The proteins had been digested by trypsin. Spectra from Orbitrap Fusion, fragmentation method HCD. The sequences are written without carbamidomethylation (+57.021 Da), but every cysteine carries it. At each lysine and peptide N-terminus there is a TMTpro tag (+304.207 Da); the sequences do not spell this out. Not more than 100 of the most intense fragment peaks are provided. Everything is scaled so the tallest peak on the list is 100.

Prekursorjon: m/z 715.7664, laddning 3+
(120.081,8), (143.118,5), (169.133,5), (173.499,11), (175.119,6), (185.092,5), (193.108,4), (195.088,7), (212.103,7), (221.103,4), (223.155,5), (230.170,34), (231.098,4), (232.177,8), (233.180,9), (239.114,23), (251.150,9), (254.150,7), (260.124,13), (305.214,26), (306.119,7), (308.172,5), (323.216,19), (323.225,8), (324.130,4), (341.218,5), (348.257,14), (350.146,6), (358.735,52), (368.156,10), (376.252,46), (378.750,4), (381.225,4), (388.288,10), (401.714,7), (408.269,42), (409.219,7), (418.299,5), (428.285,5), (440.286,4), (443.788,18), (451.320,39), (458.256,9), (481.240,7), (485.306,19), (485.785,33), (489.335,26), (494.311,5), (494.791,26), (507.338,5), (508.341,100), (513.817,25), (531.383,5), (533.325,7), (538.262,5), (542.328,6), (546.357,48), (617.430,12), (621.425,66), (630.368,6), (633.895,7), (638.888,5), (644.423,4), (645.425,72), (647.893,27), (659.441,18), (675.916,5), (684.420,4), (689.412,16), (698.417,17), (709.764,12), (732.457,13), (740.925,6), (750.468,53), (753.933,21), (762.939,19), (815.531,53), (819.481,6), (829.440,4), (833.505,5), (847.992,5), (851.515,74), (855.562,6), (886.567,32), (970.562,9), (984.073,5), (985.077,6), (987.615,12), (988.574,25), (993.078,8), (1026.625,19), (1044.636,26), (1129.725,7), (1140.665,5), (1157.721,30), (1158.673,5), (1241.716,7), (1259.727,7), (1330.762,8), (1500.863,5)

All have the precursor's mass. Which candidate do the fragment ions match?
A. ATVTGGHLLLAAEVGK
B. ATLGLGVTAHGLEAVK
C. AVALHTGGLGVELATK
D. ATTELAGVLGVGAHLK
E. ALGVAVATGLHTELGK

Result: E, ALGVAVATGLHTELGK.

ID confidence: very strong
Explained peaks: {"508.341": "y2", "851.515": "y5", "645.425": "b4", "621.425": "y3", "815.531": "b6", "750.468": "y4", "546.357": "b3", "376.252": "b1", "451.320": "y1", "485.785": "y6-H2O^2+", "886.567": "b7", "1157.721": "b10", "647.893": "b11^2+", "1044.636": "b9", "489.335": "b2", "494.791": "y6^2+", "305.214": "cleaved tag", "988.574": "y6", "239.114": "HT internal", "753.933": "b13-H2O^2+", "762.939": "b13^2+", "1026.625": "b9-H2O", "698.417": "b12^2+", "689.412": "b12-H2O^2+", "348.257": "a1", "732.457": "y4-H2O", "617.430": "a4", "987.615": "b8", "709.764": "prec-H2O^3+", "368.156": "HTE internal", "970.562": "y6-H2O", "251.150": "LH internal", "1330.762": "y10", "409.219": "TGLH internal", "481.240": "LHTE internal", "1241.716": "y9-H2O", "1259.727": "y9", "1129.725": "a10", "542.328": "y7-H2O^2+", "819.481": "b14^2+", "630.368": "y9^2+", "350.146": "HTE-H2O internal", "1500.863": "y12", "308.172": "GLH internal", "847.992": "b15^2+", "833.505": "y5-H2O", "223.155": "LH-CO internal", "1158.673": "y8", "341.218": "LGVA internal", "1140.665": "y8-H2O", "638.888": "b11-H2O^2+", "231.098": "TE internal", "221.103": "HT-H2O internal"}